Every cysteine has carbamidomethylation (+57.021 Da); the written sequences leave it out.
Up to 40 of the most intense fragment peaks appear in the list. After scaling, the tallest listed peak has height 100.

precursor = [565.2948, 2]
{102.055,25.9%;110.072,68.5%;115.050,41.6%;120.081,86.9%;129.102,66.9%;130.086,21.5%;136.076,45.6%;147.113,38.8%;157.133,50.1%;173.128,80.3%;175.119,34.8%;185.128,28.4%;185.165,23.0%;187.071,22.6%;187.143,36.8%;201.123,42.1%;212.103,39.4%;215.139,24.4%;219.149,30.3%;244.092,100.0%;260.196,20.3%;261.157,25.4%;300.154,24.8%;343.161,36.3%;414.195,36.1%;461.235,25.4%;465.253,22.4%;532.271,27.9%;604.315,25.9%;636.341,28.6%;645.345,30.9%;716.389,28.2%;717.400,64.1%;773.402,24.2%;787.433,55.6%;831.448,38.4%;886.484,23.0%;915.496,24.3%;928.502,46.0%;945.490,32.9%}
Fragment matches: 102.055 Imm-E | 115.050 b1 | 129.102 y1-H2O | 130.086 y1-NH3 | 147.113 y1 | 244.092 b2 | 261.157 y2 | 300.154 internal EVA | 343.161 b3 | 414.195 b4 | 461.235 y4 | 532.271 y5 | 645.345 y6 | 716.389 y7 | 787.433 y8 | 886.484 y9
Candidates, best first: {"[+43.0058]-AEVAALAAENK": "90%"}
Elemental formula: C47H80N14O18 | Error: -2.2 ppm | Stretches of unproven order: A8-E9

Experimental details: Digested with trypsin. The fragments were produced by HCD.